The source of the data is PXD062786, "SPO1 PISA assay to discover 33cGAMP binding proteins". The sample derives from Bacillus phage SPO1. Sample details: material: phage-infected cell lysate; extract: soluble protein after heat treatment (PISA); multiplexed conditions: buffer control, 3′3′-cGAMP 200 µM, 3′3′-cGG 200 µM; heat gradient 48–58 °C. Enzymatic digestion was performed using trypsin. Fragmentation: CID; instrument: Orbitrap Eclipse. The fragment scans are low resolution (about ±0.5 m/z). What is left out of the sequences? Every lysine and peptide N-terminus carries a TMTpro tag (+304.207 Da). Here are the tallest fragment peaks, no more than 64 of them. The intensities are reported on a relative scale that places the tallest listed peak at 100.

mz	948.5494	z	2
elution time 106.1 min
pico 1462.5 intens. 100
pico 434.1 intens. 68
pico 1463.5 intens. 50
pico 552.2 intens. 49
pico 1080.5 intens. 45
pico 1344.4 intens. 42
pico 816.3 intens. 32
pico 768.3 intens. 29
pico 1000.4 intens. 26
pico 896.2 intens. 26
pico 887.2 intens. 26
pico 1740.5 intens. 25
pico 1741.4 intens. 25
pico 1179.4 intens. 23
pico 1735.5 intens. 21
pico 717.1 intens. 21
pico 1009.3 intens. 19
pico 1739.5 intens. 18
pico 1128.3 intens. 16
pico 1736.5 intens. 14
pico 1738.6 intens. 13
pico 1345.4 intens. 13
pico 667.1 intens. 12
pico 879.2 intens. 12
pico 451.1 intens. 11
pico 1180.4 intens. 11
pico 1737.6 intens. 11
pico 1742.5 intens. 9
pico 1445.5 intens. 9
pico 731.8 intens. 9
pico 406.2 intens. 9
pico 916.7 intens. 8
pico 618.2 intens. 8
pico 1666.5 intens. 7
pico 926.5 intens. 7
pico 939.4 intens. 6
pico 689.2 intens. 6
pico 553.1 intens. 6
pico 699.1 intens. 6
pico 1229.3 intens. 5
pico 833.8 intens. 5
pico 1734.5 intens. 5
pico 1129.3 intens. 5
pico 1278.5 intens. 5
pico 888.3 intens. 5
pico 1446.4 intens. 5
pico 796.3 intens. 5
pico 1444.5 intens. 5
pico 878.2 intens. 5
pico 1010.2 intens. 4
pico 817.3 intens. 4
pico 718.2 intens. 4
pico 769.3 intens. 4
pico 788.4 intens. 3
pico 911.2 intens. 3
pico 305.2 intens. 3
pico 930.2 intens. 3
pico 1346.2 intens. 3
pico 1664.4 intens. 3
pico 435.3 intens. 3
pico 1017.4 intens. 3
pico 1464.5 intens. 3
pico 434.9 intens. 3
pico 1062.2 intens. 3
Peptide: EPSVVALQTDTK [99%]
Mods: only the fixed ones
Precursor mass error: -1.0 ppm
Share of listed intensity explained: 79%
Backbone bonds with an ion: 10 of 11
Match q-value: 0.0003
Precursor neutral mass: 1895.084 Da
Ion assignments:
406.2: a1
434.1: b1
451.1: y1
552.2: y2
553.1: y2 13C
618.2: b3
667.1: y3
689.2: a4
699.1: b4-H2O
717.1: b4
718.2: b4 13C
731.8: y11²⁺
768.3: y4
769.3: y4 13C
788.4: a5
816.3: b5
817.3: b5 13C
878.2: y5-H2O
879.2: y5-NH3
887.2: b6
888.3: b6 13C
896.2: y5
939.4: precursor-H2O²⁺
1000.4: b7
1009.3: y6
1010.2: y6 13C
1080.5: y7
1128.3: b8
1129.3: b8 13C
1179.4: y8
1180.4: y8 13C
1229.3: b9
1278.5: y9
1344.4: b10
1345.4: b10 13C
1444.5: y11-H2O
1445.5: b11
1446.4: b11 13C
1462.5: y11
1463.5: y11 13C